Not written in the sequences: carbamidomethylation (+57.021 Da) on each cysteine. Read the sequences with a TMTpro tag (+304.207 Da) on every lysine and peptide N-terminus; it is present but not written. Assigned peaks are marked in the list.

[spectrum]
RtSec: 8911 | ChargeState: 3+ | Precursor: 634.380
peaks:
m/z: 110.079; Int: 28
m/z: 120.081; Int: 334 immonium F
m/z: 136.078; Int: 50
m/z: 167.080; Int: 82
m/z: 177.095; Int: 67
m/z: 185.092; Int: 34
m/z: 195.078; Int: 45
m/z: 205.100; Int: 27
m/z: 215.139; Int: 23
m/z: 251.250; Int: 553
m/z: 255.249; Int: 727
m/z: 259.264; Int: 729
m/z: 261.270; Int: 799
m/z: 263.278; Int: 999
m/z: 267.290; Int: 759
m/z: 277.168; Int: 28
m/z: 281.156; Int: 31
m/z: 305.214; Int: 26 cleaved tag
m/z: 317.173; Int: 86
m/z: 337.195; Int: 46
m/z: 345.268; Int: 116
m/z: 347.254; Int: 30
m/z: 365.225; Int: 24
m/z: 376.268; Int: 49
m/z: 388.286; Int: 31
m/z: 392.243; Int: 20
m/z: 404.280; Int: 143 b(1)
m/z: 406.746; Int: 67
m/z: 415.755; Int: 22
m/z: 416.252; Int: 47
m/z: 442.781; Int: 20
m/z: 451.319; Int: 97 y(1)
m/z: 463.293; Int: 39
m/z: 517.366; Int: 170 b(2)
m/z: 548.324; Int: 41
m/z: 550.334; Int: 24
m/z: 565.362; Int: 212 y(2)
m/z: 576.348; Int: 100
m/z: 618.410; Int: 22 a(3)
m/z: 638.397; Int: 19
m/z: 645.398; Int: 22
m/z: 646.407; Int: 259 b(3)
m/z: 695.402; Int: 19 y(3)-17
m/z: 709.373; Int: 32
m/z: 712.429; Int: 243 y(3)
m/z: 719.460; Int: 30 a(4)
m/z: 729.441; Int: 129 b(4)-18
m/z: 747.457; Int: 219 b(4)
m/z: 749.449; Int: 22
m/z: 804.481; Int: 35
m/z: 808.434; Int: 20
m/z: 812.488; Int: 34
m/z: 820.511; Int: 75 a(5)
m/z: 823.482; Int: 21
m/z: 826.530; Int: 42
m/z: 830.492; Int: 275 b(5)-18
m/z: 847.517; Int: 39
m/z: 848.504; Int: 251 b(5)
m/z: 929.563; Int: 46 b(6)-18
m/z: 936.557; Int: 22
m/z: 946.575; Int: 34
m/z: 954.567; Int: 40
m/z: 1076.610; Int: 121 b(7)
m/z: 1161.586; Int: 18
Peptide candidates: {"VLETTVEIFNK": 0.99}
Mods: only the fixed ones
Chemical formula: C75[13C]14H147N15[15N]4O25
Calculated monoisotopic mass: 1900.1167 Da
Bonds covered: 9 of 10
Neutral mass: 1900.118 Da
Order taken from the database: V6-E7

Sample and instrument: Organism(s): Cricetulus griseus. The sample: run type: fraction series; strain: CHO-K1 GS; material: cells; extract: tryptic peptides, high pH reversed-phase fraction; fraction: fraction 3. Proteins were proteolysed with trypsin. The measurements were made on timsTOF Pro.